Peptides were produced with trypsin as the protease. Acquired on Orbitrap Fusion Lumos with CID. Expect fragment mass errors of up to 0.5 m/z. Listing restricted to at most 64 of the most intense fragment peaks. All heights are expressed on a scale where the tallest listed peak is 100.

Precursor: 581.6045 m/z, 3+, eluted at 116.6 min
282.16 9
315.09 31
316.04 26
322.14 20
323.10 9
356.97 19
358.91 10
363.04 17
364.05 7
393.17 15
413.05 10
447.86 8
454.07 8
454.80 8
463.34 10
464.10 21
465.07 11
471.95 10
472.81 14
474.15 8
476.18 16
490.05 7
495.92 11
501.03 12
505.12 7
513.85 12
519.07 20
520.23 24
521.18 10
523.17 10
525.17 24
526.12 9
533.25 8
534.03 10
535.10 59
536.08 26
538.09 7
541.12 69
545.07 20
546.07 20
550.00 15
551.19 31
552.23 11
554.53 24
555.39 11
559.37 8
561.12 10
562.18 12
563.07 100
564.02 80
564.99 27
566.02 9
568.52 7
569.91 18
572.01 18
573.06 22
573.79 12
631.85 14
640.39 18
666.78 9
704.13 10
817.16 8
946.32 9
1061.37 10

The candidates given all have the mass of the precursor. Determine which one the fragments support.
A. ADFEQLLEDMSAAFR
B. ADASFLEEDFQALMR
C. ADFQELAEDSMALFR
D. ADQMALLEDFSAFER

A, that is, ADFEQLLEDMSAAFR. The matched b and y ions number 11 for A, 3 for B, 4 for C and 2 for D.

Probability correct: 99%
Assigned peaks:
  322.14 y2+
  393.17 y3+
  454.80 y8-H2O++
  464.10 y4+ or y8++
  474.15 b8++
  520.23 y9++
  533.25 y5-H2O+
  551.19 y5+
  552.23 y5+ isotope
  640.39 b11++
  704.13 b6+
  817.16 b7+
  946.32 b8+
  1061.37 b9+